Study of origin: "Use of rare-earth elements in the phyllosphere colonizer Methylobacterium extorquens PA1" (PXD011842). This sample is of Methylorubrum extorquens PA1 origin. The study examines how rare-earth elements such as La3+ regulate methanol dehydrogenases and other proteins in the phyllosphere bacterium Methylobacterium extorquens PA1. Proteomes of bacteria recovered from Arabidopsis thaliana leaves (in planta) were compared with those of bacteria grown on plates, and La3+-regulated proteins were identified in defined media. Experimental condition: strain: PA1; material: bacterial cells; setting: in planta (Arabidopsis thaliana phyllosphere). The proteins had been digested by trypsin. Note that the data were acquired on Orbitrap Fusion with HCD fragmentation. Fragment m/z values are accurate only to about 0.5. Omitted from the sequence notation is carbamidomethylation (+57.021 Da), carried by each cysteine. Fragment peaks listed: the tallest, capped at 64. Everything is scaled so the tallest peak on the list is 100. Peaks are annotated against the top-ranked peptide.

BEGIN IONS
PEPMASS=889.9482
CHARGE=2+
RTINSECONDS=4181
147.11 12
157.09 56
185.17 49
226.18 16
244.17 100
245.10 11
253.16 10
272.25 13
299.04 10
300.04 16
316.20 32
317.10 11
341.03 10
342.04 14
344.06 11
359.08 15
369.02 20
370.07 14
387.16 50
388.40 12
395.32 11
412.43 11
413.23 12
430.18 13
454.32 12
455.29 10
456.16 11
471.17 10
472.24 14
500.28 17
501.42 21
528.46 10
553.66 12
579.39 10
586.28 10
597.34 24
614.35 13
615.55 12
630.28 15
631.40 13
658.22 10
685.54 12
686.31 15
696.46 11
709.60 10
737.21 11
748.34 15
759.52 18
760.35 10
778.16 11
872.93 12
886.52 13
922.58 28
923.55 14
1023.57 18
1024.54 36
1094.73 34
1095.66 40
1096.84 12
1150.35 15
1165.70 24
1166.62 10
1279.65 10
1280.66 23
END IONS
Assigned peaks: y2 or a3 = 244.17, a2 = 157.09, b4 = 387.16, b2 = 185.17, y10 = 1094.73, y8 = 922.58, y11 = 1165.70, b6-NH3 = 597.34, y9 = 1023.57, y7 = 759.52, b5 = 500.28, y2-H2O = 226.18, y3 or a4 = 359.08, y6 = 630.28, a5 = 472.24, y8 13C = 923.55, b3 = 272.25, b6 = 614.35, y4 = 430.18, y1 = 147.11, b7 = 685.54, y4-NH3 = 413.23, y7 13C = 760.35, y12 = 1279.65, y11 13C = 1166.62, a6 = 586.28
Interpretation: ALSDLNAATYESLADPK
Match probability: 99%
Modified residues: none; Monoisotopic mass: 1777.8734 Da; Matched intensity: 53%; Bonds covered: 12 of 16; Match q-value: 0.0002; Source protein: Iron ABC transporter substrate-binding protein (BK022_05470, A0A1S1PBS0); Protein positions: 134-150; Protein's organism: Methylorubrum extorquens; Residues the ladder does not order: A1-L2, S12-L13, A14-P16